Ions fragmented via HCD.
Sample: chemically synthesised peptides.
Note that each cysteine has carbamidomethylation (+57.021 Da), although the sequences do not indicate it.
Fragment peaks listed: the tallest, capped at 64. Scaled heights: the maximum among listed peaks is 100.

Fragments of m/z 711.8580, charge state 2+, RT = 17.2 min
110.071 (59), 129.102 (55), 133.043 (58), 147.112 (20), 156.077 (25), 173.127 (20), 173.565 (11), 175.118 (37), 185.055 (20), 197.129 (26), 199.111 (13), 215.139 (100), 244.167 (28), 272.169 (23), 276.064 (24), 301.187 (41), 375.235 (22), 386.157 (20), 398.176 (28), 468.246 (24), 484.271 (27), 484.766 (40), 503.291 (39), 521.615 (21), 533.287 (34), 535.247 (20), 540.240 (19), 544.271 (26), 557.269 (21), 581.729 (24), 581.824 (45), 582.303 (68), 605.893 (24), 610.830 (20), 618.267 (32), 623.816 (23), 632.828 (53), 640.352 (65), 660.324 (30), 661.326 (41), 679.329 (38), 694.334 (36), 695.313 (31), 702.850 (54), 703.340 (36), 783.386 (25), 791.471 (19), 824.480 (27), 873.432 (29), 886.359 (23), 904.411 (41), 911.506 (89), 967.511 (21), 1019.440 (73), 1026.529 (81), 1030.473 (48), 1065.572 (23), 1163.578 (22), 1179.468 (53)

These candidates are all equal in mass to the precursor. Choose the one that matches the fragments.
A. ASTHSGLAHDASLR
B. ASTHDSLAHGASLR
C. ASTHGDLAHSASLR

Select B (ASTHDSLAHGASLR).

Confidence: almost certain, 99%
Peak assignments:
911.506,y9
1026.529,y10
582.303,y11(2+)
640.352,y6
110.071,imm H
702.850,parent-H2O(2+)
632.828,y12(2+)
1030.473,b11-H2O
503.291,y5
175.118,y1
703.340,parent-NH3(2+)
824.480,y8
623.816,y12-H2O(2+)
1163.578,y11
375.235,y3